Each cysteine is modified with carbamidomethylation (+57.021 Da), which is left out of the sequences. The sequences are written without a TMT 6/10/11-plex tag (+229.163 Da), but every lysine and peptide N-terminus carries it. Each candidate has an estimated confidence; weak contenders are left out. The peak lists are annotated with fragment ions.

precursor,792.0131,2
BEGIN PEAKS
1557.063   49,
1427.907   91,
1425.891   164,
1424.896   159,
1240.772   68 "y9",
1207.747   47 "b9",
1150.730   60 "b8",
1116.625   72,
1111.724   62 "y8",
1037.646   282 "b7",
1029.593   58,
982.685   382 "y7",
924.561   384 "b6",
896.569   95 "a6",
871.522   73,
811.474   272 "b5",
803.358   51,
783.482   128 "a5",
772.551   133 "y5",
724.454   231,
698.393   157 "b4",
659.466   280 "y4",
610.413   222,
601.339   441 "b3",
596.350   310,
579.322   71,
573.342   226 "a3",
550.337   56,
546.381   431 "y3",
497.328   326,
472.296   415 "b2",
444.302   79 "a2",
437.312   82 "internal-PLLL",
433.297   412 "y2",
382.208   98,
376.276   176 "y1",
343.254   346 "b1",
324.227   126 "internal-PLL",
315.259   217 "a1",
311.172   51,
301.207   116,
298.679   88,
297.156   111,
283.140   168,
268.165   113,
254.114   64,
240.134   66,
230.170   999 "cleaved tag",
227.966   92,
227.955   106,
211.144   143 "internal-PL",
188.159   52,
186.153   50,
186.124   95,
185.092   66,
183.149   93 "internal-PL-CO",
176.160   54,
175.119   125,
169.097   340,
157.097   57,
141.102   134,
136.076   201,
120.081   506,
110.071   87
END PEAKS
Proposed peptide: LQ[Deamidated]EPLLLLGK (firm, 99%)
Mods: deamidation on Q2 | Molecular formula: C69[13C]8H133N13[15N]2O19 | Monoisotopic mass: 1582.0111 Da | Precursor mass error: +0.3 ppm | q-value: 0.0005 | From protein: Small ribosomal subunit protein uS9 (RpS16, Q9W237) | Stretches of unproven order: none

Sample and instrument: This sample is of Drosophila melanogaster origin. Proteins were proteolysed with trypsin. Spectra were acquired by HCD fragmentation; the instrument was Orbitrap Fusion.